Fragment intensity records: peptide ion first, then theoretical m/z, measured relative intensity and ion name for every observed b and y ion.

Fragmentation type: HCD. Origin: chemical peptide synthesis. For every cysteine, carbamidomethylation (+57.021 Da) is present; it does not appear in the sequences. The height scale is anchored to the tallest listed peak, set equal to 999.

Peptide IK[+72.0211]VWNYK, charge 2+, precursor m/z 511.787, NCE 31
mz=147.113, intensity=296, ann=y1 | mz=310.176, intensity=325, ann=y2 | mz=314.207, intensity=564, ann=b2
mz=413.276, intensity=166, ann=b3 | mz=424.219, intensity=300, ann=y3 | mz=455.245, intensity=138, ann=y6 2+
mz=599.355, intensity=14, ann=b4 | mz=610.298, intensity=443, ann=y4 | mz=709.367, intensity=999, ann=y5
mz=713.398, intensity=22, ann=b5 | mz=876.461, intensity=18, ann=b6 | mz=909.483, intensity=568, ann=y6

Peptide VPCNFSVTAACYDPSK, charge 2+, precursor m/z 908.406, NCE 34
mz=147.113, intensity=311, ann=y1 | mz=197.128, intensity=125, ann=b2 | mz=234.145, intensity=182, ann=y2
mz=331.198, intensity=999, ann=y3 | mz=357.159, intensity=178, ann=b3 | mz=446.225, intensity=163, ann=y4
mz=471.202, intensity=128, ann=b4 | mz=609.288, intensity=122, ann=y5 | mz=705.302, intensity=86, ann=b6
mz=769.319, intensity=167, ann=y6 | mz=840.356, intensity=219, ann=y7 | mz=911.393, intensity=184, ann=y8
mz=1012.440, intensity=492, ann=y9 | mz=1111.509, intensity=235, ann=y10 | mz=1198.541, intensity=441, ann=y11
mz=1345.609, intensity=166, ann=y12 | mz=1459.652, intensity=170, ann=y13 | mz=1619.683, intensity=128, ann=y14

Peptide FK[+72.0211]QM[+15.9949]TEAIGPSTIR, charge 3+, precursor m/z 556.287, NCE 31
mz=175.119, intensity=992, ann=y1 | mz=287.171, intensity=401, ann=y5 2+ | mz=288.203, intensity=71, ann=y2
mz=315.682, intensity=139, ann=y6 2+ | mz=348.192, intensity=225, ann=b2 | mz=362.670, intensity=75, ann=b5 2+
mz=372.224, intensity=77, ann=y7 2+ | mz=389.251, intensity=57, ann=y3 | mz=427.192, intensity=41, ann=b6 2+
mz=462.710, intensity=42, ann=b7 2+ | mz=476.250, intensity=101, ann=b3 | mz=476.283, intensity=179, ann=y4
mz=573.336, intensity=762, ann=y5 | mz=623.286, intensity=105, ann=b4 | mz=630.357, intensity=999, ann=y6
mz=690.329, intensity=21, ann=b12 2+ | mz=724.333, intensity=43, ann=b5 | mz=743.441, intensity=212, ann=y7
mz=814.478, intensity=301, ann=y8 | mz=853.376, intensity=50, ann=b6 | mz=924.413, intensity=83, ann=b7
mz=943.521, intensity=37, ann=y9 | mz=1037.497, intensity=27, ann=b8 | mz=1044.568, intensity=11, ann=y10

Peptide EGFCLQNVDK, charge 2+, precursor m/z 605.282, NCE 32
mz=147.113, intensity=482, ann=y1 | mz=187.071, intensity=509, ann=b2 | mz=262.140, intensity=580, ann=y2
mz=334.140, intensity=389, ann=b3 | mz=358.701, intensity=72, ann=y6 2+ | mz=361.208, intensity=350, ann=y3
mz=438.716, intensity=154, ann=y7 2+ | mz=475.251, intensity=518, ann=y4 | mz=512.250, intensity=223, ann=y8 2+
mz=603.310, intensity=699, ann=y5 | mz=716.394, intensity=999, ann=y6 | mz=849.356, intensity=54, ann=b7
mz=876.424, intensity=801, ann=y7 | mz=1023.493, intensity=177, ann=y8

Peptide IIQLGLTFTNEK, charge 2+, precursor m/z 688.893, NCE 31
mz=147.113, intensity=827, ann=y1 | mz=227.175, intensity=473, ann=b2 | mz=276.155, intensity=229, ann=y2
mz=355.234, intensity=804, ann=b3 | mz=390.198, intensity=135, ann=y3 | mz=426.727, intensity=60, ann=y7 2+
mz=455.237, intensity=95, ann=y8 2+ | mz=491.246, intensity=999, ann=y4 | mz=525.340, intensity=24, ann=b5
mz=638.314, intensity=340, ann=y5 | mz=638.424, intensity=60, ann=b6 | mz=739.362, intensity=311, ann=y6
mz=852.446, intensity=207, ann=y7 | mz=909.468, intensity=588, ann=y8 | mz=987.587, intensity=34, ann=b9
mz=1022.552, intensity=325, ann=y9 | mz=1150.610, intensity=154, ann=y10 | mz=1230.673, intensity=8, ann=b11
mz=1263.694, intensity=78, ann=y11

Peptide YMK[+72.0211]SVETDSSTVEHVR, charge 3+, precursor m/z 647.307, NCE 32
mz=175.119, intensity=560, ann=y1 | mz=206.127, intensity=107, ann=y3 2+ | mz=270.648, intensity=48, ann=y4 2+
mz=274.187, intensity=329, ann=y2 | mz=295.111, intensity=347, ann=b2 | mz=320.182, intensity=115, ann=y5 2+
mz=370.706, intensity=265, ann=y6 2+ | mz=405.689, intensity=34, ann=b6 2+ | mz=411.246, intensity=653, ann=y3
mz=414.222, intensity=201, ann=y7 2+ | mz=456.213, intensity=69, ann=b7 2+ | mz=457.738, intensity=342, ann=y8 2+
mz=495.227, intensity=826, ann=b3 | mz=515.252, intensity=304, ann=y9 2+ | mz=540.289, intensity=999, ann=y4
mz=557.242, intensity=57, ann=b9 2+ | mz=565.775, intensity=435, ann=y10 2+ | mz=582.259, intensity=203, ann=b4
mz=630.297, intensity=733, ann=y11 2+ | mz=639.357, intensity=744, ann=y5 | mz=651.282, intensity=46, ann=b11 2+
mz=679.831, intensity=240, ann=y12 2+ | mz=681.328, intensity=98, ann=b5 | mz=723.347, intensity=490, ann=y13 2+
mz=740.405, intensity=629, ann=y6 | mz=810.370, intensity=183, ann=b6 | mz=823.405, intensity=501, ann=y14 2+
mz=827.437, intensity=639, ann=y7 | mz=883.401, intensity=2, ann=b15 2+ | mz=888.925, intensity=46, ann=y15 2+
mz=911.418, intensity=18, ann=b7 | mz=914.469, intensity=690, ann=y8 | mz=1026.445, intensity=61, ann=b8
mz=1029.496, intensity=559, ann=y9 | mz=1130.544, intensity=543, ann=y10 | mz=1259.586, intensity=560, ann=y11
mz=1358.655, intensity=137, ann=y12 | mz=1445.687, intensity=133, ann=y13 | mz=1645.803, intensity=7, ann=y14

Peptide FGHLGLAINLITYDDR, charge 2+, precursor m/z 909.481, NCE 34
mz=175.119, intensity=477, ann=y1 | mz=205.097, intensity=42, ann=b2 | mz=290.146, intensity=336, ann=y2
mz=342.156, intensity=937, ann=b3 | mz=405.173, intensity=41, ann=y3 | mz=455.240, intensity=112, ann=b4
mz=512.262, intensity=180, ann=b5 | mz=568.236, intensity=39, ann=y4 | mz=625.346, intensity=135, ann=b6
mz=669.284, intensity=127, ann=y5 | mz=696.383, intensity=128, ann=b7 | mz=782.368, intensity=106, ann=y6
mz=807.436, intensity=28, ann=y14 2+ | mz=895.452, intensity=63, ann=y7 | mz=923.510, intensity=38, ann=b9
mz=1009.495, intensity=286, ann=y8 | mz=1036.594, intensity=24, ann=b10 | mz=1122.579, intensity=300, ann=y9
mz=1193.616, intensity=478, ann=y10 | mz=1306.700, intensity=195, ann=y11 | mz=1363.722, intensity=999, ann=y12
mz=1476.806, intensity=397, ann=y13

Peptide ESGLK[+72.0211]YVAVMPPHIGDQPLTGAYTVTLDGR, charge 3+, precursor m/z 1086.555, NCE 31
mz=175.119, intensity=62, ann=y1 | mz=232.140, intensity=138, ann=y2 | mz=274.103, intensity=49, ann=b3
mz=294.155, intensity=62, ann=b5 2+ | mz=347.167, intensity=47, ann=y3 | mz=381.211, intensity=28, ann=y7 2+
mz=387.187, intensity=68, ann=b4 | mz=498.261, intensity=8, ann=y9 2+ | mz=561.299, intensity=142, ann=y5
mz=587.304, intensity=175, ann=b5 | mz=682.364, intensity=49, ann=y13 2+ | mz=746.394, intensity=12, ann=y14 2+
mz=750.367, intensity=178, ann=b6 | mz=761.415, intensity=59, ann=y7 | mz=832.418, intensity=54, ann=y16 2+
mz=849.435, intensity=69, ann=b7 | mz=920.472, intensity=114, ann=b8 | mz=957.489, intensity=173, ann=y18 2+
mz=1006.016, intensity=78, ann=y19 2+ | mz=1052.537, intensity=26, ann=y10 | mz=1054.542, intensity=999, ann=y20 2+
mz=1103.564, intensity=106, ann=b20 2+ | mz=1120.062, intensity=233, ann=y21 2+ | mz=1150.581, intensity=34, ann=b10
mz=1205.115, intensity=433, ann=y23 2+ | mz=1254.649, intensity=180, ann=y24 2+ | mz=1266.669, intensity=44, ann=y12
mz=1336.181, intensity=262, ann=y25 2+ | mz=1363.722, intensity=200, ann=y13 | mz=1436.239, intensity=53, ann=y26 2+
mz=1481.746, intensity=68, ann=b13 | mz=1663.829, intensity=185, ann=y16 | mz=1776.913, intensity=26, ann=y17
mz=1894.937, intensity=57, ann=b17

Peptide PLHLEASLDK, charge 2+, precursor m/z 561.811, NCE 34
mz=147.113, intensity=914, ann=y1 | mz=211.144, intensity=156, ann=b2 | mz=262.140, intensity=357, ann=y2
mz=348.203, intensity=257, ann=b3 | mz=375.224, intensity=69, ann=y3 | mz=388.213, intensity=45, ann=y7 2+
mz=431.245, intensity=41, ann=b8 2+ | mz=456.743, intensity=999, ann=y8 2+ | mz=461.287, intensity=49, ann=b4
mz=462.256, intensity=48, ann=y4 | mz=488.759, intensity=40, ann=b9 2+ | mz=513.285, intensity=206, ann=y9 2+
mz=533.293, intensity=170, ann=y5 | mz=590.330, intensity=87, ann=b5 | mz=661.367, intensity=87, ann=b6
mz=662.336, intensity=274, ann=y6 | mz=748.399, intensity=72, ann=b7 | mz=775.420, intensity=602, ann=y7
mz=912.479, intensity=395, ann=y8 | mz=976.510, intensity=101, ann=b9 | mz=1025.563, intensity=107, ann=y9

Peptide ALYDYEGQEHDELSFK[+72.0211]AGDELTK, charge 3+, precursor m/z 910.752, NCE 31
mz=147.113, intensity=457, ann=y1 | mz=185.128, intensity=999, ann=b2 | mz=248.160, intensity=371, ann=y2
mz=348.192, intensity=118, ann=b3 | mz=361.245, intensity=134, ann=y3 | mz=463.219, intensity=320, ann=b4
mz=467.248, intensity=226, ann=y8 2+ | mz=490.287, intensity=204, ann=y4 | mz=540.782, intensity=16, ann=y9 2+
mz=603.757, intensity=37, ann=b10 2+ | mz=605.314, intensity=146, ann=y5 | mz=626.282, intensity=55, ann=b5
mz=640.840, intensity=12, ann=y11 2+ | mz=662.336, intensity=525, ann=y6 | mz=705.362, intensity=64, ann=y12 2+
mz=733.373, intensity=856, ann=y7 | mz=831.404, intensity=262, ann=y14 2+ | mz=933.489, intensity=461, ann=y8
mz=988.466, intensity=398, ann=y17 2+ | mz=1052.987, intensity=277, ann=y18 2+ | mz=1080.557, intensity=261, ann=y9
mz=1134.519, intensity=209, ann=y19 2+ | mz=1167.589, intensity=426, ann=y10 | mz=1192.032, intensity=229, ann=y20 2+
mz=1206.506, intensity=13, ann=b10 | mz=1273.564, intensity=425, ann=y21 2+ | mz=1409.716, intensity=52, ann=y12
mz=1450.576, intensity=70, ann=b12 | mz=1524.743, intensity=57, ann=y13 | mz=1650.692, intensity=39, ann=b14
mz=1661.802, intensity=12, ann=y14 | mz=1797.760, intensity=39, ann=b15